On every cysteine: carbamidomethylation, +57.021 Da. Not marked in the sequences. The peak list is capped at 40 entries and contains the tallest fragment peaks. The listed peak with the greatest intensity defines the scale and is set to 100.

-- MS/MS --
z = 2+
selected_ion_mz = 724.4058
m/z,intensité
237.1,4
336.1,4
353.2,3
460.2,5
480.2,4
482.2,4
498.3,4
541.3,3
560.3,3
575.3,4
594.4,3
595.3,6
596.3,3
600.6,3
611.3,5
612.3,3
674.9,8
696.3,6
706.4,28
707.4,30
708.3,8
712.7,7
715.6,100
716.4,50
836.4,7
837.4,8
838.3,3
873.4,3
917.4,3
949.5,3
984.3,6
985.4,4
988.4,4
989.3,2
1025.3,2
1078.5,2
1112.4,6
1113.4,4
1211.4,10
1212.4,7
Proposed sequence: QLQEIFENYK[+4.0251]K[+4.0251]
Chance of being right: 80%
Precursor neutral mass: 1446.797 Da
Peak labels: 560.3 [y4], 836.4 [y6], 949.5 [y7], 1078.5 [y8], 353.2 [b3-NH3], 482.2 [b4-NH3], 594.4 [b5-H2O], 595.3 [b5-NH3], 715.6 [precursor-H2O++], 716.4 [precursor-NH3++], 596.3 [b5-NH3 M+1]

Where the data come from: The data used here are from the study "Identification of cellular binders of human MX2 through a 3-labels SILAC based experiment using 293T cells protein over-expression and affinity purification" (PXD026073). organism=Homo sapiens. Conditions of this sample: strain: 293T; material: cell lysate; extract: streptavidin affinity purification. Proteolytic enzyme: trypsin. Acquired on LTQ Orbitrap Velos. Fragment masses are of low resolution, good to about 0.5 m/z.